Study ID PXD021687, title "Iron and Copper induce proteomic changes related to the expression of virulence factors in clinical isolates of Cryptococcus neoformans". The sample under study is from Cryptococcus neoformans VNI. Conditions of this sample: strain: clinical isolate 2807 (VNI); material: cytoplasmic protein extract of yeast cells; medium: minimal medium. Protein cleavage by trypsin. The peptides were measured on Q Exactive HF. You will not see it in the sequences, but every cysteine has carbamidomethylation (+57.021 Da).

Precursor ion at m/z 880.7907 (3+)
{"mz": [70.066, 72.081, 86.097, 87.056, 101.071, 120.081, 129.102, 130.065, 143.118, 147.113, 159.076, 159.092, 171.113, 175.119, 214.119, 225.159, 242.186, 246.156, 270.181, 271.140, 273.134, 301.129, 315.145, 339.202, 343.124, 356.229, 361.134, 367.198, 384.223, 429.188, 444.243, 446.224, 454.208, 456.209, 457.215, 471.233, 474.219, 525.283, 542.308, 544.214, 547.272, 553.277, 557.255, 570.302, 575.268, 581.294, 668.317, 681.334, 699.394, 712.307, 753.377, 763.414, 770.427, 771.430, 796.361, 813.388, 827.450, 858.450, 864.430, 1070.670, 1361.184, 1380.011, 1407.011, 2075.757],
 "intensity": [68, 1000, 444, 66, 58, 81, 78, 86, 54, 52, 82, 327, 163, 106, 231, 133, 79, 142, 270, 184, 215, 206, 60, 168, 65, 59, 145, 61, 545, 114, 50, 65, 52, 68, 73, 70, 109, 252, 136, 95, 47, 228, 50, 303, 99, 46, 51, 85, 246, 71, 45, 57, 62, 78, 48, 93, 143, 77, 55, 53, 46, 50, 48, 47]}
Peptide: LGVNWQDLPINRPICPVMTNFR
How sure: 0.90
Close rivals: n/a
Molecular formula: C118H186N34O31S2
Intensity explained: 66%
Bonds covered: 8 of 21
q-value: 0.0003
Species: Cryptococcus neoformans
Neutral mass: 2639.350 Da
Stretches of unproven order: L1-G2, Q6-D7, L8-C15, P16-V17, M18-F21
Identified fragments:
immonium P 70.066
immonium V 72.081
immonium L/I 86.097
immonium N 87.056
immonium Q 101.071
immonium F 120.081
a2 143.118
immonium W 159.092
b2 171.113
y1 175.119
VN internal 214.119
a3 242.186
b3 270.181
GVN internal 271.140
NW-CO internal 273.134
NW internal 301.129
WQ internal 315.145
a4 356.229
b4-NH3 367.198
b4 384.223
NWQ internal 429.188
GVNW internal 457.215
a5 542.308
NWQD internal 544.214
b5-NH3 553.277
b5 570.302
y5 668.317
b6-NH3 681.334
b7-NH3 796.361
b7 813.388
y7 864.430